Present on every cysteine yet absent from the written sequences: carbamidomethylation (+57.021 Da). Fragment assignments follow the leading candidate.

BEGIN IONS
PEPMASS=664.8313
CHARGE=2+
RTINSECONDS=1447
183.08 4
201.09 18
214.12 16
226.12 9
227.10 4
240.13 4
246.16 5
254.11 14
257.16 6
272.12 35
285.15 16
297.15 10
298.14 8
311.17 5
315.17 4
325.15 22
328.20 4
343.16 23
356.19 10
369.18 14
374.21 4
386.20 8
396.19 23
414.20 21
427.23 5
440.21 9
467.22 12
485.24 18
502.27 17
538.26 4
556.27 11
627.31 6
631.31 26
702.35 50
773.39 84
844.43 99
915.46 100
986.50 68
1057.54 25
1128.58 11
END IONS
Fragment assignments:
246.16  y2 +AR
374.21  y3 +Q
502.27  y4 +Q
631.31  y5 +E
702.35  y6 +A
773.39  y7 +A
844.43  y8 +A
915.46  y9 +A
986.50  y10 +A
1057.54  y11 +A
1128.58  y12 +A
201.09  b2 +EA
272.12  b3 +A
343.16  b4 +A
414.20  b5 +A
485.24  b6 +A
556.27  b7 +A
627.31  b8 +A
183.08  b2-H2O
254.11  b3-H2O
325.15  b4-H2O
396.19  b5-H2O
467.22  b6-H2O
538.26  b7-H2O
315.17  a4
386.20  a5
214.12  internal AAA
285.15  internal AAAA
Sequences that fit:
- EAAAAAAAAEQQAR [99%]
Modifications: none | Chemical formula: C53H89N19O21 | Theoretical neutral mass: 1327.6480 Da | Cleavages seen: 11 of 13 | Species: Chaetomium thermophilum | Order not shown by the fragments: E1-A2, A13-R14

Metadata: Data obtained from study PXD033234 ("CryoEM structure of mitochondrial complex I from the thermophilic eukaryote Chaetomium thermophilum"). This one is from Thermochaetoides thermophila. Sample conditions: material: purified mitochondrial complex I. Cleaved with trypsin. Instrument: Orbitrap Fusion Lumos; fragmentation: HCD.